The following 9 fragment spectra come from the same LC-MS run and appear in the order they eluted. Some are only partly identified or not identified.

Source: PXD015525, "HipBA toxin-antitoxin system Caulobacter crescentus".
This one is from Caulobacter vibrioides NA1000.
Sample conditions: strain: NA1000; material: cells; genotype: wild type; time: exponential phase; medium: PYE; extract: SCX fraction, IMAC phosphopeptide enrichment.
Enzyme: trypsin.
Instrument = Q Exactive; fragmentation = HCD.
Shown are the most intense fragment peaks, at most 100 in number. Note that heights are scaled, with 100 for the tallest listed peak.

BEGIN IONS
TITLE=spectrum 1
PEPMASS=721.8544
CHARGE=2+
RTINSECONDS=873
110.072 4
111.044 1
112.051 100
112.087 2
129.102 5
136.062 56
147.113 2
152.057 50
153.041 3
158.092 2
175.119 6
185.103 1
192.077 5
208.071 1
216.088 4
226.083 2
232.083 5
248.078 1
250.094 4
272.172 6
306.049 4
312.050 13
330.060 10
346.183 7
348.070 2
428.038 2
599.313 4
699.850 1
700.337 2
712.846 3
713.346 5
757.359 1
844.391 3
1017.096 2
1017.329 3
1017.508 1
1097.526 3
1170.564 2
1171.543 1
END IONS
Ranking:
1. [Formyl]-RLATESGPAGEGGGR (prob. 35%)
Explained peaks: imm R-NH3 (112.087), y(1)-NH3 (158.092), y(1) (175.119), b(1) (185.103), y(4) (346.183), b(5) (599.313), y(8) (700.337), parent-H2O 2+ (712.846), parent-NH3 2+ (713.346), y(9) (757.359), y(10) (844.391), b(11) (1097.526)

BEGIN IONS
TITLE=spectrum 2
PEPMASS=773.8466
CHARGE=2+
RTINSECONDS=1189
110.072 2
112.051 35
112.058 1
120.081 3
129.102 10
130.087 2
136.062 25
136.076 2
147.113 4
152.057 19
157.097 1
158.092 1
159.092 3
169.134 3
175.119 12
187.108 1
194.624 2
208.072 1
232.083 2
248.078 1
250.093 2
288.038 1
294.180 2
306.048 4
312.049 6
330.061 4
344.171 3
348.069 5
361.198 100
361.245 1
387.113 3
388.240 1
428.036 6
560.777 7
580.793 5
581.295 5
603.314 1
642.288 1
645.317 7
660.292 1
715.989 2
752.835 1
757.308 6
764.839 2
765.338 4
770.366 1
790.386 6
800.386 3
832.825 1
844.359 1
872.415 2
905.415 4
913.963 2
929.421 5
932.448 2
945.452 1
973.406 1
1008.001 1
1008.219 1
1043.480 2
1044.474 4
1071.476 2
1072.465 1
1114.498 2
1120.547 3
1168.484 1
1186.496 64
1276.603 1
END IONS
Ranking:
1. [Formyl]-NDEVRDSQVDWR (prob. 85%)
Chemical formula: C63H95N21O25
Theoretical neutral mass: 1545.6808 Da
Explained intensity: 55%
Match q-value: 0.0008
Source protein: TonB-dependent outer membrane receptor ChvT (chvT, A0A0H3CCA6)
Protein's organism: Caulobacter vibrioides
Explained peaks: y(1)-NH3 (158.092), imm W (159.092), y(1) (175.119), y(2)-NH3 (344.171), y(2) (361.198), b(3) (387.113), y(9) 2+ (580.793), y(9) 2+ isotope (581.295), b(5) (642.288), y(10) 2+ (645.317), b(6) (757.308), parent-H2O 2+ (764.839), parent-NH3 2+ (765.338), y(6) (790.386), b(7) (844.359), y(7) (905.415), a(9) (1043.480), y(8)-NH3 (1044.474), b(9) (1071.476), b(10)-H2O (1168.484), b(10) (1186.496)

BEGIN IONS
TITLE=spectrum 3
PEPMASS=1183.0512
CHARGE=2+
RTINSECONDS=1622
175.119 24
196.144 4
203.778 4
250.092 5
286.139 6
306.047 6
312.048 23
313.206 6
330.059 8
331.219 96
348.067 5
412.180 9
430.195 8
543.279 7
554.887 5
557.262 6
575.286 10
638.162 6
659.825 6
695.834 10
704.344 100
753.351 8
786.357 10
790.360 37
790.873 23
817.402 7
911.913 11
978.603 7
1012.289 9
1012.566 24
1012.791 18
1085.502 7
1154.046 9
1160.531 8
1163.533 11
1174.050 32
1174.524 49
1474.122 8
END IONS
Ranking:
1. [Formyl]-SGLSGLNEGDQVAYELEEDRR (prob. 40%)
Explained peaks: y(1) (175.119), b(3) (286.139), y(2)-H2O (313.206), y(2) (331.219), b(5)-H2O (412.180), b(5) (430.195), b(6) (543.279), y(4) (575.286), y(11)-NH3 2+ (695.834), y(5) (704.344), y(12)-NH3 2+ (753.351), b(8) (786.357), y(13) 2+ (790.360), y(6) (817.402), y(15) 2+ (911.913), y(9)-NH3 (1163.533), parent-H2O 2+ (1174.050), parent-NH3 2+ (1174.524)

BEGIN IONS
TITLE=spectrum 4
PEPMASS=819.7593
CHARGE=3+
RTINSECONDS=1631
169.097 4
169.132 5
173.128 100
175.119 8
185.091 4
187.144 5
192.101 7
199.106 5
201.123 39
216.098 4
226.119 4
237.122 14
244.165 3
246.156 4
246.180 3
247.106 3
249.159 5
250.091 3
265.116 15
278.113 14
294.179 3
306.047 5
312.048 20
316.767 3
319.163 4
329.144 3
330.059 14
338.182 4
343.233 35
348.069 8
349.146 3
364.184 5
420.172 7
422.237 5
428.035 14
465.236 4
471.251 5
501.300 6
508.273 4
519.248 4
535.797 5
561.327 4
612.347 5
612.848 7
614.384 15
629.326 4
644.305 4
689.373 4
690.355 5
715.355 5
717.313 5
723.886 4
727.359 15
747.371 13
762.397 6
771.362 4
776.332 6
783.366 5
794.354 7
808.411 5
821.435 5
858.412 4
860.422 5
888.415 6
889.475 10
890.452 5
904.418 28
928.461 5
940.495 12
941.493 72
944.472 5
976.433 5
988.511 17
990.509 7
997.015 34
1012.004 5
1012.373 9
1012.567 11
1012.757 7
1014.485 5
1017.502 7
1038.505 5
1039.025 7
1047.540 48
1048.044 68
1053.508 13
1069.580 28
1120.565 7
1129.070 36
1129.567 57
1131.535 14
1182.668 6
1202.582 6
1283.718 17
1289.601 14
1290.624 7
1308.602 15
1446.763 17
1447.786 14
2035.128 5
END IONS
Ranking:
1. SLYTNTW[Dioxidation]LYTIKPDDISAPVK (prob. 85%)
Chemical formula: C113H173N25O36
Theoretical neutral mass: 2456.2475 Da
Explained intensity: 58%
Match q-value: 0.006
Source protein: TonB-dependent receptor (CCNA_02910, A0A0H3CBS1)
Protein's organism: Caulobacter vibrioides
Explained peaks: AP internal (169.097), a(2) (173.128), b(2) (201.123), TN internal (216.098), YT-CO internal (237.122), y(2) (246.180), YT-H2O internal (247.106), YT internal (265.116), y(3) (343.233), b(3) (364.184), b(4) (465.236), y(9) 2+ (471.251), y(5) (501.300), y(6) (614.384), y(13) 2+ (723.886), y(15) 2+ (889.475), y(9) (941.493), y(17)-NH3 2+ (988.511), y(17) 2+ (997.015), y(18)-NH3 2+ (1039.025), y(18) 2+ (1047.540), y(18) 2+ isotope (1048.044), y(10) (1069.580), y(19)-NH3 2+ (1120.565), y(19) 2+ (1129.070), y(19) 2+ isotope (1129.567), y(11) (1182.668), y(12) (1283.718), y(13) (1446.763)

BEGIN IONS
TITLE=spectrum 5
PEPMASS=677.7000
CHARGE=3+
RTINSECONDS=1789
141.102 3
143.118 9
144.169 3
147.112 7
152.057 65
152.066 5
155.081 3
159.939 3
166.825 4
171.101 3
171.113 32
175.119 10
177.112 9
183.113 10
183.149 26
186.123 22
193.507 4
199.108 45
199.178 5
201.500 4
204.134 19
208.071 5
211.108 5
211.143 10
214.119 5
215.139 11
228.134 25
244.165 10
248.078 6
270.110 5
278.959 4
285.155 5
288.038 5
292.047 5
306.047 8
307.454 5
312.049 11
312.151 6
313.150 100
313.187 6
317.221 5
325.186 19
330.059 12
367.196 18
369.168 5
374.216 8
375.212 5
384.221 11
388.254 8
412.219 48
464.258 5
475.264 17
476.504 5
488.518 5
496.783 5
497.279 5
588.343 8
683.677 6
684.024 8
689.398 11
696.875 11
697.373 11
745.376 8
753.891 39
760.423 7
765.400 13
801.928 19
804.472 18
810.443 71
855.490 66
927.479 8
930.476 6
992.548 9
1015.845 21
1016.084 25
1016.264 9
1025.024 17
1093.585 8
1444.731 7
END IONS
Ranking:
1. [Formyl]-GLNVLNGELTHPAVAEALGK (prob. 90%)
Chemical formula: C89H147N25O29
Theoretical neutral mass: 2030.0797 Da
Explained intensity: 54%
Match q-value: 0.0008
Source protein: Alanine dehydrogenase (CCNA_03689, A0A0H3CC84)
Protein's organism: Caulobacter vibrioides
Explained peaks: y(1) (147.112), a(2) (171.113), y(2)-H2O (186.123), b(2) (199.108), y(2) (204.134), NV internal (214.119), LT internal (215.139), LN internal (228.134), a(3) (285.155), b(3) (313.150), y(3) (317.221), a(4) (384.221), y(4) (388.254), b(4) (412.219), y(10) 2+ (496.783), y(6) (588.343), y(14) 2+ (696.875), y(14) 2+ isotope (697.373), y(15)-NH3 2+ (745.376), y(15) 2+ (753.891), y(16)-NH3 2+ (801.928), y(16) 2+ (810.443), y(9) (855.490), y(10) (992.548), y(11) (1093.585)

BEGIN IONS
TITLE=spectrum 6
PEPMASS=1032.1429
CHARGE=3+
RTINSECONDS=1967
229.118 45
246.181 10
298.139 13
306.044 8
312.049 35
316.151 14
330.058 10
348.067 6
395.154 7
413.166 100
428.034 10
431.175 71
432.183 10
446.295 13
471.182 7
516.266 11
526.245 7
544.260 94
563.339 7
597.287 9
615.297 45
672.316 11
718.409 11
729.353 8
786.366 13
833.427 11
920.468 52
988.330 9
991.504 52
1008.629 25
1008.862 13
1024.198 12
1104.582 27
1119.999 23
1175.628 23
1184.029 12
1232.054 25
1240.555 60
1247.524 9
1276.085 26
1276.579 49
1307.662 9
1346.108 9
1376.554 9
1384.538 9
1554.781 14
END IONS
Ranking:
1. [Formyl]-SLSDLAGGGAGDNEMHTFMALASDNSATVVK (prob. 90%)
Chemical formula: C128H204N36O49S2
Theoretical neutral mass: 3093.4019 Da
Explained intensity: 77%
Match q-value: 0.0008
Source protein: Nucleoside phosphorylase (CCNA_02349, A0A0H3C8U9)
Protein's organism: Caulobacter vibrioides
Explained peaks: b(2) (229.118), y(2) (246.181), b(3)-H2O (298.139), b(3) (316.151), b(4)-H2O (413.166), b(4) (431.175), y(4) (446.295), a(5) (516.266), b(5)-H2O (526.245), b(5) (544.260), b(6)-H2O (597.287), b(6) (615.297), b(7) (672.316), y(7) (718.409), b(8) (729.353), b(9) (786.366), y(8) (833.427), y(9) (920.468), y(10) (991.504), y(11) (1104.582), y(12) (1175.628), y(25)-NH3 2+ (1232.054), y(25) 2+ (1240.555), y(26) 2+ (1276.085), y(26) 2+ isotope (1276.579), y(15) (1554.781)

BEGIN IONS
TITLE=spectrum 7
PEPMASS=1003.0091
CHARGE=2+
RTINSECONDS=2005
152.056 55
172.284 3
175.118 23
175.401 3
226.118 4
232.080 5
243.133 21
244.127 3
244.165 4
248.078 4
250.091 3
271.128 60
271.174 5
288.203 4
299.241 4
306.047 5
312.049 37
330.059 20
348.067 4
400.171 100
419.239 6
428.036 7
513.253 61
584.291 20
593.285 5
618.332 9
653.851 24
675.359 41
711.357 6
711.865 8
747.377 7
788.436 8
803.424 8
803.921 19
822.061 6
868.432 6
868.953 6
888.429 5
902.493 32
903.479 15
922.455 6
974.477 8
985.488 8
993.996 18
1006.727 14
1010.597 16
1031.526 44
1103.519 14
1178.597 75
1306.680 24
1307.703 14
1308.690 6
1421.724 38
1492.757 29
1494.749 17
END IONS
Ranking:
1. [Formyl]-EIELADKFENLGAQMIR (prob. 90%)
Chemical formula: C87H141N23O29S
Theoretical neutral mass: 2003.9986 Da
Explained intensity: 69%
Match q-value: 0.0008
Source protein: Chaperonin GroEL (groEL, B8H163)
Protein's organism: Caulobacter vibrioides
Explained peaks: y(1) (175.118), a(2) (243.133), DK internal (244.127), b(2) (271.128), y(2)-NH3 (271.174), y(2) (288.203), b(3) (400.171), y(3) (419.239), b(4) (513.253), b(5) (584.291), y(5) (618.332), y(11) 2+ (653.851), y(6) (675.359), y(12) 2+ (711.357), y(12) 2+ isotope (711.865), y(7) (788.436), y(14) 2+ (803.424), y(8) (902.493), b(8) (974.477), parent-H2O 2+ (993.996), y(9) (1031.526), b(9) (1103.519), y(10) (1178.597), y(11) (1306.680), y(12) (1421.724), y(13) (1492.757)

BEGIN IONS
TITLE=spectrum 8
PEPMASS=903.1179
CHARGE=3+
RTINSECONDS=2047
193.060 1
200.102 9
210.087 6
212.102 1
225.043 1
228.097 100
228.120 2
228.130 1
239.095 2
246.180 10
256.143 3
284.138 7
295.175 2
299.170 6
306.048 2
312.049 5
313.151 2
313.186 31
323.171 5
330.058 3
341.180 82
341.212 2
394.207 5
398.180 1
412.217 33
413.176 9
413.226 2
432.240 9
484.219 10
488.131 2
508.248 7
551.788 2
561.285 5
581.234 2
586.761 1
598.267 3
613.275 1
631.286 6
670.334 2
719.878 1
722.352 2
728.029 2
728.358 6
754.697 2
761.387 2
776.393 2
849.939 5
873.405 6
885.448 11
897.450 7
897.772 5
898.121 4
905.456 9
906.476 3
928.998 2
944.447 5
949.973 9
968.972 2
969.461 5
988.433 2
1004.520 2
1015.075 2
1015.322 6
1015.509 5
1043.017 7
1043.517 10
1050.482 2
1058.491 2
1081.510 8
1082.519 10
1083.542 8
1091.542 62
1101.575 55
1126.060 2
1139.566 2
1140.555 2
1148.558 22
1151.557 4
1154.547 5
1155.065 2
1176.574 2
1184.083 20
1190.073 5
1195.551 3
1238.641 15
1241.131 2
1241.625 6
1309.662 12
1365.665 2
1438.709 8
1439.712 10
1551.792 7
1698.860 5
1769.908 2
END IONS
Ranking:
1. [Formyl]-QALANPWEAFLEAHPVGSTVEGEVK (prob. 90%)
Chemical formula: C122H183N31O39
Theoretical neutral mass: 2706.3289 Da
Explained intensity: 78%
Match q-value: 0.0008
Source protein: 30S ribosomal protein S1 (CCNA_03702, A0A0H3CCW5)
Protein's organism: Caulobacter vibrioides
Explained peaks: a(2) (200.102), b(2)-H2O (210.087), NP internal (212.102), b(2) (228.097), y(2) (246.180), PW-CO internal (256.143), PW internal (284.138), LAN internal (299.170), a(3) (313.186), b(3)-H2O (323.171), b(3) (341.180), b(4)-H2O (394.207), NPW internal (398.180), b(4) (412.217), y(4) (432.240), PWEA internal (484.219), b(5)-H2O (508.248), y(5) (561.285), PWEAF internal (631.286), y(15) 2+ (776.393), y(16) 2+ (849.939), y(17) 2+ (885.448), y(9) (905.456), y(18) 2+ (949.973), y(10) (1004.520), y(19) 2+ (1043.017), y(19) 2+ isotope (1043.517), y(20)-H2O 2+ (1082.519), y(20) 2+ (1091.542), y(11) (1101.575), y(21)-H2O 2+ (1139.566), y(21) 2+ (1148.558), y(22) 2+ (1184.083), y(12) (1238.641), y(13) (1309.662), y(14) (1438.709), y(14) isotope (1439.712), y(15) (1551.792), y(16) (1698.860), y(17) (1769.908)

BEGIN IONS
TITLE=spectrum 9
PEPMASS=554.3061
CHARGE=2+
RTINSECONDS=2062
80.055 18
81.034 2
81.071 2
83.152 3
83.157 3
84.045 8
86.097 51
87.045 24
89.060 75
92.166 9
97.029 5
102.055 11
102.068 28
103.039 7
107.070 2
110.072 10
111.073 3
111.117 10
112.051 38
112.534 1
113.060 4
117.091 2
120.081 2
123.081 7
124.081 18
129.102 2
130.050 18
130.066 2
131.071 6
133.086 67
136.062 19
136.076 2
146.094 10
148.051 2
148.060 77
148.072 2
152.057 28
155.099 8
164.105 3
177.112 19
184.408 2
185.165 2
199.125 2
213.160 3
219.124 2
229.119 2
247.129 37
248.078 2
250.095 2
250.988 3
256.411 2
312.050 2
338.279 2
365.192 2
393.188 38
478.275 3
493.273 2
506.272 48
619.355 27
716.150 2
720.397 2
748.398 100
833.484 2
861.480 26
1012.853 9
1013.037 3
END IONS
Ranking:
1. [Formyl]-VQHLLEIVE (prob. 90%)
Chemical formula: C50H82N12O16
Theoretical neutral mass: 1106.5972 Da
Explained intensity: 50%
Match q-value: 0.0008
Source protein: Large ribosomal subunit protein uL30 (rpmD, B8H4F2)
Protein's organism: Caulobacter vibrioides
Explained peaks: imm E-H2O (84.045), imm L/I (86.097), imm E (102.055), imm H (110.072), y(1)-H2O (130.050), y(1) (148.060), IV-CO internal (185.165), IV internal (213.160), y(2)-H2O (229.119), y(2) (247.129), a(3) (365.192), b(3) (393.188), a(4) (478.275), HLLE internal (493.273), b(4) (506.272), b(5) (619.355), b(6) (748.398), a(7) (833.484), b(7) (861.480)